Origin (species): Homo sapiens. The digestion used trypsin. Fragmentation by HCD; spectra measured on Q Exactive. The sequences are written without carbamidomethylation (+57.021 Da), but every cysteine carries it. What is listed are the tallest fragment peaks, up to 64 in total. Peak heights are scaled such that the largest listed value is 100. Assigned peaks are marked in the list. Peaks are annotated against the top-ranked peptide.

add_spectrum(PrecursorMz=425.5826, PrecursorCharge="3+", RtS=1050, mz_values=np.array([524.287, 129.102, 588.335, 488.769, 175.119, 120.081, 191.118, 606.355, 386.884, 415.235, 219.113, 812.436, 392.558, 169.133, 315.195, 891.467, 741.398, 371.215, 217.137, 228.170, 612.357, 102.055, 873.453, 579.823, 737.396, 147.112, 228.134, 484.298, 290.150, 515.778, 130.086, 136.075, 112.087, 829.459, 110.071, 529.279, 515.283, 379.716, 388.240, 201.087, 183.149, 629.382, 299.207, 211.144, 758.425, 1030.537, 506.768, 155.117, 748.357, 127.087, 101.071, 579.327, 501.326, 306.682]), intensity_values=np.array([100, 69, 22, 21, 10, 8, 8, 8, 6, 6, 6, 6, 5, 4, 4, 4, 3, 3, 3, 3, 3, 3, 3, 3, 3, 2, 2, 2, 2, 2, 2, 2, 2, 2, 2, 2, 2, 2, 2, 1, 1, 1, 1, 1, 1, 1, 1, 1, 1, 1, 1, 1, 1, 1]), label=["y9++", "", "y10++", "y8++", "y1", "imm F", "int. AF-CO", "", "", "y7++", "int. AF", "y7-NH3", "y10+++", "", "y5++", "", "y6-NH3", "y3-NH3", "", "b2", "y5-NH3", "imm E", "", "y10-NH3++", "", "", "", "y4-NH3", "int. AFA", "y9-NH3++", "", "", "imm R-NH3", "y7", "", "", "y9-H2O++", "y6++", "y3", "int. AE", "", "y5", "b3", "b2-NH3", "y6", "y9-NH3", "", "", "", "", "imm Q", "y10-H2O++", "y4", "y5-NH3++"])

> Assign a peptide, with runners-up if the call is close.
VKAFAEQLGRR (prob. 99%)